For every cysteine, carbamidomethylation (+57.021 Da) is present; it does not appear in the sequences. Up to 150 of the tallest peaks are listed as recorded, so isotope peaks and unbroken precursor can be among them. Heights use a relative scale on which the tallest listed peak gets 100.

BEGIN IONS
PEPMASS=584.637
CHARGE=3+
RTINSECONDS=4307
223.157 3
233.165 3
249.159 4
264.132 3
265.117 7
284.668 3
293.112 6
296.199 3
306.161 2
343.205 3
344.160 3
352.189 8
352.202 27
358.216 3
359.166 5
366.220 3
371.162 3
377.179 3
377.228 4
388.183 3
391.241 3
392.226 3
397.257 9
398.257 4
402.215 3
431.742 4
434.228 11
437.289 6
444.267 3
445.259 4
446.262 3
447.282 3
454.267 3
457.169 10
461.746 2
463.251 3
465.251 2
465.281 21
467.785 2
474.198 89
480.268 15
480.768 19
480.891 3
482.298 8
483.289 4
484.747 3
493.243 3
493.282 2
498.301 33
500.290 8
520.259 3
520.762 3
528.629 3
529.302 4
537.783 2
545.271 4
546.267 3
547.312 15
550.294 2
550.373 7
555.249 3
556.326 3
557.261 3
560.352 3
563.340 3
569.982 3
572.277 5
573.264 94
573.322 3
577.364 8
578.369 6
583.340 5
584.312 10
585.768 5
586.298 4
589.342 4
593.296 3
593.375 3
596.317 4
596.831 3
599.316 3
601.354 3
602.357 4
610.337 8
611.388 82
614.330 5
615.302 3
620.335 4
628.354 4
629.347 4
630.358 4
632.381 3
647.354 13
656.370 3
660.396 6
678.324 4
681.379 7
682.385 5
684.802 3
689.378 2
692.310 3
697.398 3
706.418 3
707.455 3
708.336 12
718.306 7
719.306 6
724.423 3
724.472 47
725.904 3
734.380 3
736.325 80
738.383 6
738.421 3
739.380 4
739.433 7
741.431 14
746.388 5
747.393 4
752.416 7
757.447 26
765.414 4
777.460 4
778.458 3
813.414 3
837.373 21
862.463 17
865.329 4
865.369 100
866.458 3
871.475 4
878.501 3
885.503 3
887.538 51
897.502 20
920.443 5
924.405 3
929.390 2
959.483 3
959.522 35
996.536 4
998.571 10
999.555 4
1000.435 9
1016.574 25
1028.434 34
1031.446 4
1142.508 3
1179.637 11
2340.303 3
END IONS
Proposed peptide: RSDDVYEYILTHLK - 99%
Chemical formula: C79H122N20O25
Calculated mass: 1750.8890 Da
Share of listed intensity explained: 56%
Cleavages seen: 9 of 13
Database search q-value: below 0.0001
Stretches of unproven order: R1-D3, H12-K14
Explained peaks:
mz,ion
265.117,internal YE-CO
293.112,internal YE
359.166,b3
397.257,y3
398.257,y3+i
444.267,y7^2
457.169,b4-NH3
465.251,y11^3
465.281,internal ILTH
474.198,b4
498.301,y4
545.271,a5
555.249,b5-H2O
573.264,b5
593.375,y5-H2O
611.388,y5
678.324,b11^2
707.455,y6-NH3
708.336,a6
718.306,b6-H2O
719.306,b6-H2O+i
724.472,y6
736.325,b6
837.373,a7
865.369,b7
887.538,y7
998.571,y8-H2O
999.555,y8-NH3
1000.435,a8
1016.574,y8
1028.434,b8
1179.637,y9

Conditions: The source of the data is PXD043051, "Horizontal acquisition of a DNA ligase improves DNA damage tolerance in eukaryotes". Organism of origin: Adineta vaga. Recorded for this sample: material: whole animal soluble protein extract. Proteins were proteolysed with trypsin. The experiment used timsTOF Pro as its mass spectrometer.